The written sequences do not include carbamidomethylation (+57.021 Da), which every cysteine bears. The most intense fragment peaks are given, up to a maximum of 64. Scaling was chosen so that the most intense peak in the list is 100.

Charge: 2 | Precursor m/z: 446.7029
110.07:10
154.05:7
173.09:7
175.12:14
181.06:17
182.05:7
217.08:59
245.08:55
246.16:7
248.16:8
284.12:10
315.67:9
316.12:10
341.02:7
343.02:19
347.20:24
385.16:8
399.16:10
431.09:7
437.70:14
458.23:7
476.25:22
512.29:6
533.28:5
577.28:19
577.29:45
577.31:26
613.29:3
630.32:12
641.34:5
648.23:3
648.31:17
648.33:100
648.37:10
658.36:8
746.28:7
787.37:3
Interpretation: DEATETAR (confidence 99%)
Molecular formula: C34H57N11O17; Calculated monoisotopic mass: 891.3934 Da; Mass error: -2.4 ppm; Explained intensity: 65%; Backbone bonds with an ion: 6 of 7; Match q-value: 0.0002
Annotated peaks: internal AT at 173.09 | y1 at 175.12 | a2 at 217.08 | b2 at 245.08 | y2 at 246.16 | y6-H2O^2 at 315.67 | b3 at 316.12 | y3 at 347.20 | b4-H2O at 399.16 | precursor-H2O^2 at 437.70 | y4-H2O at 458.23 | y4 at 476.25 | y5 at 577.29 | y6-H2O at 630.32 | y6 at 648.33

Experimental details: Recorded for this sample: organism: Mycobacterium bovis BCG; medium: Sauton medium; extract: SDS-PAGE gel band, in-gel trypsin digest. Digestion was done with trypsin. What were the spectra measured on? TripleTOF 5600.